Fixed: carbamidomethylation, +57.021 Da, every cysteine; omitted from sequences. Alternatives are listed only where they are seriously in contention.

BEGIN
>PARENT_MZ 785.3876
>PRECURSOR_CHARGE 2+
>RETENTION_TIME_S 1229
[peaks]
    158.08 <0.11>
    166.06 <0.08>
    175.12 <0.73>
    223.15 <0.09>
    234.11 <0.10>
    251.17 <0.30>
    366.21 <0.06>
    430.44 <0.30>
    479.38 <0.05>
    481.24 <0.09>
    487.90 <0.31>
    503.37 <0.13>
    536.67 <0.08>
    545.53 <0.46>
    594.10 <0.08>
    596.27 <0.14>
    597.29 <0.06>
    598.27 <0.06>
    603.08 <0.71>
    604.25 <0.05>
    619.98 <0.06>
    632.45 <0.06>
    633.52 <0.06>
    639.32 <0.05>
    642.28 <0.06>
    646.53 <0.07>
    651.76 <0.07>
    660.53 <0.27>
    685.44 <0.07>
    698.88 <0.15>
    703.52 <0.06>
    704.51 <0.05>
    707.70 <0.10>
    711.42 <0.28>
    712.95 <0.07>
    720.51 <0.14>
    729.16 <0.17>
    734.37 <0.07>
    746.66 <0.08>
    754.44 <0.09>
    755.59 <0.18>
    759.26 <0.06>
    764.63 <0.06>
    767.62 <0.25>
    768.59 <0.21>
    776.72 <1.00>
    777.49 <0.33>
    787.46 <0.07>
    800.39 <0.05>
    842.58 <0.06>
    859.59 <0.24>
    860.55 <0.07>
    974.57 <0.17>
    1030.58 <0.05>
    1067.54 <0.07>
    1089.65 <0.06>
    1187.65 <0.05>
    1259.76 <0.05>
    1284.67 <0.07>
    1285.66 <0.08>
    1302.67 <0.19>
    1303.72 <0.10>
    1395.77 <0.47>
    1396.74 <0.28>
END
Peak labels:
158.08 y1-NH3
175.12 y1
223.15 a2
251.17 b2
366.21 b3
430.44 y7^2+
481.24 b4
487.90 y8^2+
503.37 y4
545.53 y9^2+
596.27 b5
597.29 b5 iso1
603.08 y10^2+
632.45 y5
660.53 y11^2+
711.42 b6
729.16 y12^2+
776.72 prec-H2O^2+
842.58 y7-NH3
859.59 y7
860.55 y7 iso1
974.57 y8
1067.54 b9
1089.65 y9
1187.65 y10-NH3
1302.67 y11-NH3
1303.72 y11-NH3 iso1
1395.77 b12
1396.74 b12 iso1
Hits:
1) LHDDDDARESLKR, 99%
Mods: none; Elemental formula: C63H104N22O25; Calculated mass: 1568.7543 Da; Share of listed intensity explained: 69%; Backbone bonds with an ion: 9 of 12; Measured neutral mass: 1568.761 Da; Residues whose order the peaks leave open: A7-R8, S10-K12

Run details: Species of origin: Trypanosoma brucei. Sample details: strain: procyclic form 29-13; material: mitochondrial extract; extract: streptavidin pulldown of biotinylated proteins; genotype: RESC8-TurboID, RESC14 RNAi. enzyme=trypsin. Acquired on Orbitrap Fusion Lumos with HCD. Low-resolution MS/MS; allow 0.5 m/z on fragment masses.